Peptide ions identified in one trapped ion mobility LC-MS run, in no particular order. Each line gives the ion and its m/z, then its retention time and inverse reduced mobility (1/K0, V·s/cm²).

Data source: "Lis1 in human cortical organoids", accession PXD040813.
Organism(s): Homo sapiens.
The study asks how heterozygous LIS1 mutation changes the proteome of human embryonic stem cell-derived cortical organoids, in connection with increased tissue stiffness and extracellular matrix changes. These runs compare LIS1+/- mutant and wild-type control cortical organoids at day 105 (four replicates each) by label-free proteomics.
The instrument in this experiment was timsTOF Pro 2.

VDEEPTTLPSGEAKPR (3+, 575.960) RT 23.1 min; 1/K0 = 0.856
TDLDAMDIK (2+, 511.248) RT 37.6 min; 1/K0 = 0.808
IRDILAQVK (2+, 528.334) RT 31.2 min; 1/K0 = 0.859
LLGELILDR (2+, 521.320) RT 61.6 min; 1/K0 = 0.841
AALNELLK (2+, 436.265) RT 40.1 min; 1/K0 = 0.762
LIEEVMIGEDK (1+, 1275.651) RT 48.2 min; 1/K0 = 1.535
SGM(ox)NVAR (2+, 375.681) RT 5.5 min; 1/K0 = 0.701
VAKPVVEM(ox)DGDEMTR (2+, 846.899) RT 20.6 min; 1/K0 = 1.024
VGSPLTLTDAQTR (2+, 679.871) RT 38.8 min; 1/K0 = 0.939
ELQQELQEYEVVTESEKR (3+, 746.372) RT 51.8 min; 1/K0 = 0.952
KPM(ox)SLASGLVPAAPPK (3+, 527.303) RT 37.4 min; 1/K0 = 0.848
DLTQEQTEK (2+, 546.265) RT 8.8 min; 1/K0 = 0.822
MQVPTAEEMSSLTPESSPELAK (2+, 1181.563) RT 60.4 min; 1/K0 = 1.213
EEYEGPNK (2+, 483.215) RT 5.3 min; 1/K0 = 0.764
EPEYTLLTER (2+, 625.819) RT 43.3 min; 1/K0 = 0.904
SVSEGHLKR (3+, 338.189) RT 0.1 min; 1/K0 = 0.652
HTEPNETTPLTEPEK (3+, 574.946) RT 19.5 min; 1/K0 = 0.854
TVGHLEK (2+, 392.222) RT 1.5 min; 1/K0 = 0.728
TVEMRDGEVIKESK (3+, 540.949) RT 15.4 min; 1/K0 = 0.813
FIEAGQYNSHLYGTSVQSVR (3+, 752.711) RT 44.3 min; 1/K0 = 0.980
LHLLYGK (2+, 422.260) RT 25.3 min; 1/K0 = 0.788
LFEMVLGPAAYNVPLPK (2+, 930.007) RT 83.6 min; 1/K0 = 1.080
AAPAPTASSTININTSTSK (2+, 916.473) RT 33.6 min; 1/K0 = 1.110
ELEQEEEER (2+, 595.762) RT 9.5 min; 1/K0 = 0.880